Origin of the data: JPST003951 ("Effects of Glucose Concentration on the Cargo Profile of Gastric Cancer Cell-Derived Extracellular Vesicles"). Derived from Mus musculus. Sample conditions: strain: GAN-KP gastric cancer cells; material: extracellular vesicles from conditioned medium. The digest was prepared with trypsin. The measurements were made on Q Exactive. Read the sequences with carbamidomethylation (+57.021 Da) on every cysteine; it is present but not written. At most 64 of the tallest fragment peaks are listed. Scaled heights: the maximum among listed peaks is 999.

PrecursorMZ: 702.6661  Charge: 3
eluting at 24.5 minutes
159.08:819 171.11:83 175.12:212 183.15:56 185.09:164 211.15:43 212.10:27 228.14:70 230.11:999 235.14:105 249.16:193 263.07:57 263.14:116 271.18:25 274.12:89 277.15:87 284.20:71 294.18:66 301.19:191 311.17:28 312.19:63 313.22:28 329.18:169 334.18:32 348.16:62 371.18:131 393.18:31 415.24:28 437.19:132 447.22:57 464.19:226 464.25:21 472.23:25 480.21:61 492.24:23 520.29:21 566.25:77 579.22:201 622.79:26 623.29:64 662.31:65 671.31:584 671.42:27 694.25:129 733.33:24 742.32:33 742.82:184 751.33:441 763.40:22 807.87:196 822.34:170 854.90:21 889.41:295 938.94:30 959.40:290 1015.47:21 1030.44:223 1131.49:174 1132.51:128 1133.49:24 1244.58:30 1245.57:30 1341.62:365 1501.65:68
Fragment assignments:
175.12 → y1
464.19 → y3
579.22 → y4
694.25 → y5
822.34 → y6
959.40 → y7
480.21 → y7^2+
1030.44 → y8
1131.49 → y9
566.25 → y9^2+
1244.58 → y10
622.79 → y10^2+
1341.62 → y11
671.31 → y11^2+
1501.65 → y12
751.33 → y12^2+
807.87 → y13^2+
889.41 → y14^2+
938.94 → y15^2+
159.08 → b2
230.11 → b3
329.18 → b4
492.24 → b5
662.31 → y11-H2O^2+
742.32 → y12-H2O^2+
742.82 → y12-NH3^2+
212.10 → b3-H2O
311.17 → b4-H2O
301.19 → a4
464.25 → a5
171.11 → int. AV
183.15 → int. PL-CO
211.15 → int. PL
228.14 → int. GAV
235.14 → int. VY-CO
249.16 → int. YL-CO
263.14 → int. VY
274.12 → int. LC
277.15 → int. YL
294.18 → int. PLT-H2O
312.19 → int. PLT
334.18 → int. AVY
371.18 → int. LCP
437.19 → int. YLC
472.23 → int. CPLT
520.29 → int. PLTAH
1245.57 → y10 M+1
Assignment: TGAVYLCPLTAHKDDCER
Estimated confidence: 99%
Modified residues: only the fixed ones; Formula: C88H140N26O30S2; Monoisotopic mass: 2104.9670 Da; Precursor mass error: +4.5 ppm; Bond coverage: 15 of 17; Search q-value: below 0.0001; Protein: Integrin alpha-3 (Itga3, Q62470); Position in protein: 88-105; Taxon: Mus musculus; Order not fixed by the main ion series: T1-G2, C16-E17